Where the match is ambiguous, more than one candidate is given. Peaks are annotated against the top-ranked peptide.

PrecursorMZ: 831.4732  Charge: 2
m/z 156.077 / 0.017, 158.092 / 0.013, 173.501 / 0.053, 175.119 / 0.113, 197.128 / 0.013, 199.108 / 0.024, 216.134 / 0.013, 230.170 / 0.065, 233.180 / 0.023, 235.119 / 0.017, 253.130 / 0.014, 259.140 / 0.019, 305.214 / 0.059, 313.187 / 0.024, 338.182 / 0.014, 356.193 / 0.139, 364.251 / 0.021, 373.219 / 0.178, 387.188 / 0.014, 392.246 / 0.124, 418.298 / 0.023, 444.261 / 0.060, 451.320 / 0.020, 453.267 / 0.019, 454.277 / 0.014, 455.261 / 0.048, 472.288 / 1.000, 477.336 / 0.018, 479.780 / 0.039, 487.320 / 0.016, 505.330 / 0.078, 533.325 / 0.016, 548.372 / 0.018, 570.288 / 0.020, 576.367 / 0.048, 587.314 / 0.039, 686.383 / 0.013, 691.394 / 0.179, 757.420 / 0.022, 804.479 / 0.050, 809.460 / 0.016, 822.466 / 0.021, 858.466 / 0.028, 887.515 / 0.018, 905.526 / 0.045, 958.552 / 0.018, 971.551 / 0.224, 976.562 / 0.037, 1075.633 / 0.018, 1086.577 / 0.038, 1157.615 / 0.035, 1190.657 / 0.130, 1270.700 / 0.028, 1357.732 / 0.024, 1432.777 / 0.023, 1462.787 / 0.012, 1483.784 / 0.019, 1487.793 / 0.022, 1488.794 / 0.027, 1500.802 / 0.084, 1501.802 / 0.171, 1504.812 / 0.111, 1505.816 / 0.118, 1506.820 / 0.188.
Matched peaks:
y1 +R 175.119
y3 +PT 373.219
y4 +V 472.288
y5 +D 587.314
y6 +V 686.383
y7 +A 757.420
y8 +T 858.466
y9 +L 971.551
y10 +D 1086.577
y11 +A 1157.615
y12 +L 1270.700
b1 +[TMTpro]-S 392.246
b2 +L 505.330
b3 +A 576.367
b4 +D 691.394
b5 +L 804.479
b6 +T 905.526
b7 +A 976.562
b8 +V 1075.633
b9 +D 1190.657
y1-NH3 158.092
y2-NH3 259.140
y3-NH3 356.193
y4-H2O 454.277
y4-NH3 455.261
y5-NH3 570.288
b2-H2O 487.320
b6-H2O 887.515
b7-H2O 958.552
a1 364.251
a2 477.336
a3 548.372
precursor-H2O^2 822.466
int VP 197.128
int PT 199.108
int TAVD 387.188
intact tag 305.214
First choice: [TMTpro]-SLADLTAVDVPTR
Chance of being right: 0.99
Calculated monoisotopic mass: 1660.9320 Da
Precursor mass error: -0.1 ppm
Bonds covered: 11 of 12

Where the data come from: The origin of the sample is Rattus norvegicus. The sample: material: whole brain. Protease for the digest: trypsin. Acquired on Orbitrap Fusion with HCD.